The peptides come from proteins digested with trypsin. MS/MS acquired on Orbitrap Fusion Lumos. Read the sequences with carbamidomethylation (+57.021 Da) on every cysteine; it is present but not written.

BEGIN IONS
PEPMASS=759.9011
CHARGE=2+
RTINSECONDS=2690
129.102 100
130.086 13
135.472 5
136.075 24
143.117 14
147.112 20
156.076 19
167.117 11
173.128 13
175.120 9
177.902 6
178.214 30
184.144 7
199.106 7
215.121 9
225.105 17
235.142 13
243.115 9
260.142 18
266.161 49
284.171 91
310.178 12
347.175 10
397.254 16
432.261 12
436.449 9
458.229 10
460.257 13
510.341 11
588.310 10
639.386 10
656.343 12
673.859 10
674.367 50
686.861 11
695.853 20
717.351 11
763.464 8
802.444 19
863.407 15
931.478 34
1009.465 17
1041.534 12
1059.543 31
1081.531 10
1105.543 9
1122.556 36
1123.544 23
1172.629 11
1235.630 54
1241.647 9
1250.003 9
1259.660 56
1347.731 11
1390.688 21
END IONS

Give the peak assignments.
{"y1-H2O+": 129.10, "y1-NH3+": 130.09, "imm(Y)": 136.08, "y1+": 147.11, "b2-NH3+": 243.12, "b2+": 260.14, "y2-H2O+": 266.16, "y2+": 284.17, "b3+": 347.18, "y3+": 397.25, "a4+": 432.26, "b4+": 460.26, "y4+": 510.34, "b5+": 588.31, "y5+": 639.39, "y11++": 695.85, "b6+": 717.35, "y6+": 802.44, "b7-NH3+": 863.41, "y7+": 931.48, "b8+": 1009.47, "y8-H2O+": 1041.53, "y8+": 1059.54, "b9+": 1122.56, "y9+": 1172.63, "b10+": 1235.63, "y10-H2O+": 1241.65, "y10+": 1259.66, "y11+": 1390.69}

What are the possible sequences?
KMSIQEYELIHK - very high, 99%

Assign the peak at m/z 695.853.
The ion observed at m/z 695.853 is y11++. It represents the last 11 residues (MSIQEYELIHK), charge 2+.

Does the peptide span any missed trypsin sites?
1 in total, after K1.